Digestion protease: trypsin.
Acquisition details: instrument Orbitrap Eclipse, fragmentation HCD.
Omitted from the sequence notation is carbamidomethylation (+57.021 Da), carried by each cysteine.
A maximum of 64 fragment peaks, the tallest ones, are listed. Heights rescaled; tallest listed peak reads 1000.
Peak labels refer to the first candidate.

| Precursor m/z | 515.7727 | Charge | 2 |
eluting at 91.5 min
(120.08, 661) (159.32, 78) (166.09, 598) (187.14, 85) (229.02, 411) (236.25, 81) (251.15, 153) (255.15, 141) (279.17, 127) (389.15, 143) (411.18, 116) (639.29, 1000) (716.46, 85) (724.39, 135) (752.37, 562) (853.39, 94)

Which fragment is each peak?
166.09 y1 +F | 279.17 y2 +L | 251.15 b2 +IH | 411.18 b3 +C | 639.29 b5 +LD | 752.37 b6 +I | 389.15 int(CLD) | 120.08 Imm-F

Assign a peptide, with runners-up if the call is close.
IHCLDILF
Probability correct: 0.99
Next best: none

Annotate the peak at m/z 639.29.
The ion at m/z 639.29 is b5, corresponding to the first 5 residues (IHCLD), charge 1+.

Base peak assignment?
mz=639.29; ion=b5; description=the first 5 residues (IHCLD), charge 1+